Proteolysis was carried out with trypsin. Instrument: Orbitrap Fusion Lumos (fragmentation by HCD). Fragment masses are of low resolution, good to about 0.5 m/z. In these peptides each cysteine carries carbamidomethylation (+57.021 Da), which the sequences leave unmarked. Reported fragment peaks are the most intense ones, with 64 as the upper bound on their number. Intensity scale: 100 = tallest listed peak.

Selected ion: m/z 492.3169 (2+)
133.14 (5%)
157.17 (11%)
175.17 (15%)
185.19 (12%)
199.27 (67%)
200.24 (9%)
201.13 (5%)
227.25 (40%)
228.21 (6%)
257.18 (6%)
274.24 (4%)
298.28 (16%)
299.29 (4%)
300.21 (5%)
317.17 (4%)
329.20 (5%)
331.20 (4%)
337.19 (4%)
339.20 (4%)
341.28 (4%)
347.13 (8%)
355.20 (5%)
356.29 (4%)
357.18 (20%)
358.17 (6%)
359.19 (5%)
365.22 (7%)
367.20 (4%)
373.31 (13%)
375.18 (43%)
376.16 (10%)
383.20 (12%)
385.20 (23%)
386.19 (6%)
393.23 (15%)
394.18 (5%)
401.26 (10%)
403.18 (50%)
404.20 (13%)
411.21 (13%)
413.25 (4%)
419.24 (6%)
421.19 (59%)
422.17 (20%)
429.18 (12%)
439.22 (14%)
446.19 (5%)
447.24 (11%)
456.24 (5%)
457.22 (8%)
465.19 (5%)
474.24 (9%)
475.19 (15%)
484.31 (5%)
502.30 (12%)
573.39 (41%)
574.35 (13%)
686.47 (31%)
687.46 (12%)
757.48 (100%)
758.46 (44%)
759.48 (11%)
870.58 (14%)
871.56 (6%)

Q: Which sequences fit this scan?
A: LLALAEVVR [0.99]

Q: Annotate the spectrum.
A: 157.17 is y1-H2O, 175.17 is y1, 199.27 is a2, 227.25 is b2, 257.18 is y2-NH3, 274.24 is y2, 298.28 is b3, 355.20 is y3-H2O, 373.31 is y3, 393.23 is b4-H2O, 394.18 is b4-H2O isotope, 411.21 is b4, 484.31 is y4-H2O, 502.30 is y4, 573.39 is y5, 574.35 is y5 isotope, 686.47 is y6, 687.46 is y6 isotope, 757.48 is y7, 758.46 is y7 isotope, 870.58 is y8, 871.56 is y8 isotope

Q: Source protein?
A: Uncharacterized protein (Tb07.27E10.630, Q57ZF7), residues 84 to 92.

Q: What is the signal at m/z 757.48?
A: The m/z 757.48 peak is y7, meaning the last 7 residues (ALAEVVR), charge 1+.

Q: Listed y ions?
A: y1, y2, y3, y4, y5, y6, y7 and y8.